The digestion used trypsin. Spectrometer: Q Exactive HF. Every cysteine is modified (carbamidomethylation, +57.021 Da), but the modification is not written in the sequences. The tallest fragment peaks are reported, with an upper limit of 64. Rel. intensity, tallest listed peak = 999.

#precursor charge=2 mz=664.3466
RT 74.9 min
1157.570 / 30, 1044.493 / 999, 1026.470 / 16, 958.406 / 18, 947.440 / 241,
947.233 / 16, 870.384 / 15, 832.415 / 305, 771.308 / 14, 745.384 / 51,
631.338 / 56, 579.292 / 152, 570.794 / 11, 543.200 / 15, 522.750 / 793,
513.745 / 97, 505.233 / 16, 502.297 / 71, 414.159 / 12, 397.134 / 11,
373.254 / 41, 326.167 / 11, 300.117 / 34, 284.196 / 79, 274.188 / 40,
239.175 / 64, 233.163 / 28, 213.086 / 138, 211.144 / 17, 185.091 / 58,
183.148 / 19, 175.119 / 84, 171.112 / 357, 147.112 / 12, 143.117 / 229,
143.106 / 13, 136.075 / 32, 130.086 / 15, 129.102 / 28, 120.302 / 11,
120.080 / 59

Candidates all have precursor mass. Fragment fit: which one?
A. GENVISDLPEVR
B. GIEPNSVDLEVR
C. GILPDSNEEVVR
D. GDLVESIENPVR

Answer: C
Matched ions (b and y): 2 for A, 6 for B, 14 for C and 2 for D.

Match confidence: secure
Peak annotations:
a2: 143.12
b2: 171.11
y1: 175.12
internal-LP-CO: 183.15
internal-PD-CO: 185.09
internal-LP: 211.14
internal-PD: 213.09
y2: 274.19
b3: 284.20
internal-PDS: 300.12
internal-LPD: 326.17
y3: 373.25
internal-PDSN: 414.16
y4: 502.30
y9-H2O++: 513.75
y9++: 522.75
internal-PDSNE: 543.20
y10++: 579.29
y5: 631.34
y6: 745.38
y7: 832.42
y8: 947.44
y9: 1044.49
y10: 1157.57